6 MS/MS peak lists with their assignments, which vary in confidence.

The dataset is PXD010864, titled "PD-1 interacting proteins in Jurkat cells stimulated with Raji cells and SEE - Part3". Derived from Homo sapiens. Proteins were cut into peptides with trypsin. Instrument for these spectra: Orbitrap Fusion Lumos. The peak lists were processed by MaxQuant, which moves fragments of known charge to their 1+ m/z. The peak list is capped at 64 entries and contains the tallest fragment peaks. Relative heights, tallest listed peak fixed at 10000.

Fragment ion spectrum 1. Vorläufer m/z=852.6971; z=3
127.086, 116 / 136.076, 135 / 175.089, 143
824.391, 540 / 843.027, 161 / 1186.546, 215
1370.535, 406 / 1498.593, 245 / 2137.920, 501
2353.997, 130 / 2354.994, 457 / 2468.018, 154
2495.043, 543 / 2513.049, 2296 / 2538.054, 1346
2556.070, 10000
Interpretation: AMTDTFTLQAHDQFSPFSSSSGR + a calcium ion in place of two protons (+37.947 Da) (site open), probability 0.40
Annotated peaks:
127.086, 116 ? / 136.076, 135 ? / 175.089, 143 a2
824.391, 540 y8 / 843.027, 161 ? / 1186.546, 215 y11
1370.535, 406 b12 / 1498.593, 245 b13 / 2137.920, 501 y19
2353.997, 130 y21 / 2354.994, 457 ? / 2468.018, 154 y22-NH3
2495.043, 543 ? / 2513.049, 2296 ? / 2538.054, 1346 ?
2556.070, 10000 precursor

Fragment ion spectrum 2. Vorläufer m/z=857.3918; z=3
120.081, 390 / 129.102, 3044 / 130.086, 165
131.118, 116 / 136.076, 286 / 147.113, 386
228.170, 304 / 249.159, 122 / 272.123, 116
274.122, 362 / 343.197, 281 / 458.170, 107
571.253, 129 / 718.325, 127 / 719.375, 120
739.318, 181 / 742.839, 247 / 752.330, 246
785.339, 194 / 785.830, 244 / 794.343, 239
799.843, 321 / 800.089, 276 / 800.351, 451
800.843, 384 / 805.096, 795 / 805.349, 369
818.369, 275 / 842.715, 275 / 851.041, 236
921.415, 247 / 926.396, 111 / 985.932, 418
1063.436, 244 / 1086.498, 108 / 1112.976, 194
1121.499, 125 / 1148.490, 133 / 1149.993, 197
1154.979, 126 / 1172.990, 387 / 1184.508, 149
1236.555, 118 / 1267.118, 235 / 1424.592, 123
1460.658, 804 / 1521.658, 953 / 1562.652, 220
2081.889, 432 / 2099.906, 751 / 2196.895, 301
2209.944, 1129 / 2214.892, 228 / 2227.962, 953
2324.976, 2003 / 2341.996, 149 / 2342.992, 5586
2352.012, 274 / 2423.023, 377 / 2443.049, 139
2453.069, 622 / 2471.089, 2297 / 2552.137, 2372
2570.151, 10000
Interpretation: VKDQEEELDEQAGTIQMLEQAK plus a calcium ion in place of two protons (+37.947 Da), site not determined, probability 0.90
Organism: Homo sapiens
Annotated peaks:
120.081, 390 ? / 129.102, 3044 y1-H2O / 130.086, 165 y1-NH3
131.118, 116 ? / 136.076, 286 ? / 147.113, 386 y1
228.170, 304 b2 / 249.159, 122 ? / 272.123, 116 ?
274.122, 362 ? / 343.197, 281 b3 / 458.170, 107 ?
571.253, 129 ? / 718.325, 127 ? / 719.375, 120 y6
739.318, 181 ? / 742.839, 247 y13^2 / 752.330, 246 ?
785.339, 194 ? / 785.830, 244 ? / 794.343, 239 ?
799.843, 321 ? / 800.089, 276 ? / 800.351, 451 y14^2
800.843, 384 ? / 805.096, 795 ? / 805.349, 369 ?
818.369, 275 ? / 842.715, 275 ? / 851.041, 236 ?
921.415, 247 y16^2 / 926.396, 111 b16^2 / 985.932, 418 y17^2
1063.436, 244 ? / 1086.498, 108 b9 / 1112.976, 194 b19^2
1121.499, 125 ? / 1148.490, 133 ? / 1149.993, 197 ?
1154.979, 126 ? / 1172.990, 387 ? / 1184.508, 149 ?
1236.555, 118 ? / 1267.118, 235 ? / 1424.592, 123 ?
1460.658, 804 ? / 1521.658, 953 ? / 1562.652, 220 ?
2081.889, 432 y18-H2O / 2099.906, 751 y18 / 2196.895, 301 ?
2209.944, 1129 y19-H2O / 2214.892, 228 ? / 2227.962, 953 y19
2324.976, 2003 y20-H2O / 2341.996, 149 ? / 2342.992, 5586 y20
2352.012, 274 ? / 2423.023, 377 ? / 2443.049, 139 ?
2453.069, 622 y21-H2O / 2471.089, 2297 y21 / 2552.137, 2372 ?
2570.151, 10000 precursor

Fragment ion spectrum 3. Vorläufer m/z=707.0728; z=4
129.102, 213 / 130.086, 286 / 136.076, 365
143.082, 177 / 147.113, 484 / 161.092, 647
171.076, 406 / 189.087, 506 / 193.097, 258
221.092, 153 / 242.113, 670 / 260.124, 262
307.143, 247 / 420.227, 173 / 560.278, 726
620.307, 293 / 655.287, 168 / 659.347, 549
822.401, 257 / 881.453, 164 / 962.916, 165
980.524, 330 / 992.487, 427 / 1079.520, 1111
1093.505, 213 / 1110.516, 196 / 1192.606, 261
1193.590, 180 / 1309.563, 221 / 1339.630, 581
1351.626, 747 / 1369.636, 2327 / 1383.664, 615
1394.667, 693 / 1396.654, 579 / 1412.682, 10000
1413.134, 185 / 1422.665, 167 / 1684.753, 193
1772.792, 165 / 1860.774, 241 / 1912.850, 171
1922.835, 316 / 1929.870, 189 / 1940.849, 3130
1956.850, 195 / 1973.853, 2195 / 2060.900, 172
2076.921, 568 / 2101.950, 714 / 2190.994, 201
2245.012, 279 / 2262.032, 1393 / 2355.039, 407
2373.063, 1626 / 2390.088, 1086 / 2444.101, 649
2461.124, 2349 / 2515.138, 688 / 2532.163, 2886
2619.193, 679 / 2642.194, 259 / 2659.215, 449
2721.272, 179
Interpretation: TSAAQAIH[Carbamidomethyl]PGC[Carbamidomethyl]GFLSENMEFAELC[Carbamidomethyl]K, probability 0.10 / TSAAQAIHPGC[Carbamidomethyl]GFLSENM[Carbamidomethyl]EFAELC[Carbamidomethyl]K, probability 0.10 / TSAAQAIHPGC[Carbamidomethyl]GFLSE[Carbamidomethyl]NMEFAELC[Carbamidomethyl]K, probability 0.05 / TSAAQAIHPGC[Carbamidomethyl]GFLSENME[Carbamidomethyl]FAELC[Carbamidomethyl]K, probability 0.05
These differ only in where the modification sits.
Annotated peaks under the best match:
129.102, 213 y1-H2O / 130.086, 286 y1-NH3 / 136.076, 365 ?
143.082, 177 ? / 147.113, 484 y1 / 161.092, 647 a2
171.076, 406 b2-H2O / 189.087, 506 b2 / 193.097, 258 ?
221.092, 153 ? / 242.113, 670 b3-H2O / 260.124, 262 b3
307.143, 247 y2 / 420.227, 173 y3 / 560.278, 726 ?
620.307, 293 y5 / 655.287, 168 ? / 659.347, 549 ?
822.401, 257 ? / 881.453, 164 ? / 962.916, 165 ?
980.524, 330 ? / 992.487, 427 ? / 1079.520, 1111 ?
1093.505, 213 ? / 1110.516, 196 ? / 1192.606, 261 ?
1193.590, 180 ? / 1309.563, 221 ? / 1339.630, 581 ?
1351.626, 747 ? / 1369.636, 2327 ? / 1383.664, 615 ?
1394.667, 693 ? / 1396.654, 579 ? / 1412.682, 10000 ?
1413.134, 185 precursor^2 / 1422.665, 167 ? / 1684.753, 193 ?
1772.792, 165 ? / 1860.774, 241 ? / 1912.850, 171 ?
1922.835, 316 ? / 1929.870, 189 b18 / 1940.849, 3130 ?
1956.850, 195 ? / 1973.853, 2195 ? / 2060.900, 172 ?
2076.921, 568 ? / 2101.950, 714 ? / 2190.994, 201 ?
2245.012, 279 ? / 2262.032, 1393 ? / 2355.039, 407 ?
2373.063, 1626 ? / 2390.088, 1086 ? / 2444.101, 649 ?
2461.124, 2349 ? / 2515.138, 688 ? / 2532.163, 2886 ?
2619.193, 679 y23-H2O / 2642.194, 259 ? / 2659.215, 449 ?
2721.272, 179 ?

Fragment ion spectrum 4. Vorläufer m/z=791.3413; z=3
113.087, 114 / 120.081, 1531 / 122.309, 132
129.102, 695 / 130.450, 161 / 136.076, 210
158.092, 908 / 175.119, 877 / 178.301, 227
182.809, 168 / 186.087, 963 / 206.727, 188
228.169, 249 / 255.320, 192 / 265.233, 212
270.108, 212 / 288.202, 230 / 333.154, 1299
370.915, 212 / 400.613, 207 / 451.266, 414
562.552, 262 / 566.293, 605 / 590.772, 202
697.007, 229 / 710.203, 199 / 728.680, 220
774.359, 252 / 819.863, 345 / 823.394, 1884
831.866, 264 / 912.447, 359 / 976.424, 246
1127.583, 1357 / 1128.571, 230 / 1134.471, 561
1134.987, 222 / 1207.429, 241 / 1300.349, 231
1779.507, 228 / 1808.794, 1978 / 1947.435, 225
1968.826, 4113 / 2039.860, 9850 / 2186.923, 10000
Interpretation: NAFAC[Carbamidomethyl]FDEEATGTIQEDYLR plus a sodium ion in place of a proton (+21.982 Da), site not determined, probability 0.40
Annotated peaks:
113.087, 114 ? / 120.081, 1531 immonium F / 122.309, 132 ?
129.102, 695 ? / 130.450, 161 ? / 136.076, 210 immonium Y
158.092, 908 a2 / 175.119, 877 y1 / 178.301, 227 ?
182.809, 168 ? / 186.087, 963 b2 / 206.727, 188 ?
228.169, 249 ? / 255.320, 192 ? / 265.233, 212 ?
270.108, 212 ? / 288.202, 230 y2 / 333.154, 1299 b3
370.915, 212 ? / 400.613, 207 ? / 451.266, 414 y3
562.552, 262 ? / 566.293, 605 y4 / 590.772, 202 ?
697.007, 229 ? / 710.203, 199 ? / 728.680, 220 ?
774.359, 252 ? / 819.863, 345 ? / 823.394, 1884 y6
831.866, 264 ? / 912.447, 359 ? / 976.424, 246 ?
1127.583, 1357 ? / 1128.571, 230 ? / 1134.471, 561 ?
1134.987, 222 ? / 1207.429, 241 ? / 1300.349, 231 ?
1779.507, 228 ? / 1808.794, 1978 y15 / 1947.435, 225 ?
1968.826, 4113 y16 / 2039.860, 9850 y17 / 2186.923, 10000 y18

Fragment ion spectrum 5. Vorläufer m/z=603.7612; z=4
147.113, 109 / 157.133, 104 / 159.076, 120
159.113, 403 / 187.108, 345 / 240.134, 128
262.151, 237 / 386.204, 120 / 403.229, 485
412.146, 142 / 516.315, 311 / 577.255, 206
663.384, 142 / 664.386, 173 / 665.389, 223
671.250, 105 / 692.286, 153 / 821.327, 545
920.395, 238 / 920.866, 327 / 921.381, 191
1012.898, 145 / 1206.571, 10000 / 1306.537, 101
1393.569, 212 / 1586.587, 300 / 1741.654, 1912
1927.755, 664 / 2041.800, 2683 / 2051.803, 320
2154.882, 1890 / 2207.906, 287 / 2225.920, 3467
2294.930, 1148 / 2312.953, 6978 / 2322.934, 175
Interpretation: VSENDFEDLLSNQGFSSRSDK with a calcium ion in place of two protons (+37.947 Da); the site is not settled, probability 0.40
Annotated peaks:
147.113, 109 y1 / 157.133, 104 ? / 159.076, 120 ?
159.113, 403 a2 / 187.108, 345 b2 / 240.134, 128 ?
262.151, 237 ? / 386.204, 120 ? / 403.229, 485 ?
412.146, 142 ? / 516.315, 311 ? / 577.255, 206 ?
663.384, 142 ? / 664.386, 173 ? / 665.389, 223 ?
671.250, 105 ? / 692.286, 153 b6 / 821.327, 545 b7
920.395, 238 ? / 920.866, 327 ? / 921.381, 191 y8
1012.898, 145 ? / 1206.571, 10000 ? / 1306.537, 101 ?
1393.569, 212 ? / 1586.587, 300 ? / 1741.654, 1912 ?
1927.755, 664 ? / 2041.800, 2683 ? / 2051.803, 320 ?
2154.882, 1890 ? / 2207.906, 287 y19-H2O / 2225.920, 3467 y19
2294.930, 1148 y20-H2O / 2312.953, 6978 y20 / 2322.934, 175 ?

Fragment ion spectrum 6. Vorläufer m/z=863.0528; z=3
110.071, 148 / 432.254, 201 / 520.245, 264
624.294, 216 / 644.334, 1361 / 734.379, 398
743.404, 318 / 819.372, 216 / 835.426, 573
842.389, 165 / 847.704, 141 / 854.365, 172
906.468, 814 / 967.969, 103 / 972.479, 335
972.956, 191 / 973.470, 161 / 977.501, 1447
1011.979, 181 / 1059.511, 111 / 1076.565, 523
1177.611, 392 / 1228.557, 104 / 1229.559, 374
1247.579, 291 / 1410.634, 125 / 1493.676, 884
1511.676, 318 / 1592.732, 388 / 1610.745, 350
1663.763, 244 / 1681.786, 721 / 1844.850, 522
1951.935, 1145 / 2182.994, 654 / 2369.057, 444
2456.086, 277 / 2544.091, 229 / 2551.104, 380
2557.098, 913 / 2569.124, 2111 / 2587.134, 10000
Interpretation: none found